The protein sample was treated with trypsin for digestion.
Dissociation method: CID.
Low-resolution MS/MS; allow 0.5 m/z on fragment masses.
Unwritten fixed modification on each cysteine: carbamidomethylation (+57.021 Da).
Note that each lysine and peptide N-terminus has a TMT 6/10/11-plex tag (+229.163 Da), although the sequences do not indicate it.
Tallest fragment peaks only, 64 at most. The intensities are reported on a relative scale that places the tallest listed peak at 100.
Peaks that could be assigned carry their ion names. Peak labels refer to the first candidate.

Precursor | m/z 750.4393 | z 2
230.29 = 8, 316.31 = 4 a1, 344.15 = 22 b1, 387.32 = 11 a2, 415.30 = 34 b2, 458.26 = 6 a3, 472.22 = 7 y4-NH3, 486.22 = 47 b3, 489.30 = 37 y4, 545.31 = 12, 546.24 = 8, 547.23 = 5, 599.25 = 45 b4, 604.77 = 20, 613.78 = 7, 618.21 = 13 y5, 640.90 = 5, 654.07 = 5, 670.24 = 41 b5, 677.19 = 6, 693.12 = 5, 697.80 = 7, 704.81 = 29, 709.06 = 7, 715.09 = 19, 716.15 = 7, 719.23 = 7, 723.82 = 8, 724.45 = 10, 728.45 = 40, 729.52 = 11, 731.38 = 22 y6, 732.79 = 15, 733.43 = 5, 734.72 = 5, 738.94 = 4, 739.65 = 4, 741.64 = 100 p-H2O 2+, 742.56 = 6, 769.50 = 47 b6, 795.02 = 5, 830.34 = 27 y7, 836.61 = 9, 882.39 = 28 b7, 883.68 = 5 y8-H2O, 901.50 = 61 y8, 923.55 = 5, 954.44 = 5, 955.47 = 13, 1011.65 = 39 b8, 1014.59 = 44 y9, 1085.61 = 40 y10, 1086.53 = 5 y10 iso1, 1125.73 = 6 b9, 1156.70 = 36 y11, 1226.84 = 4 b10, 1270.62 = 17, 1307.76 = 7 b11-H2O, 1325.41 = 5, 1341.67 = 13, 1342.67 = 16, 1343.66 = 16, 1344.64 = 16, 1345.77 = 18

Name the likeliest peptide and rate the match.
NAAIAVLENTVR
Reliability: 99%

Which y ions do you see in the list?
y4, y5, y6, y7, y8, y9, y10 and y11.

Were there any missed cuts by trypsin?
There are none.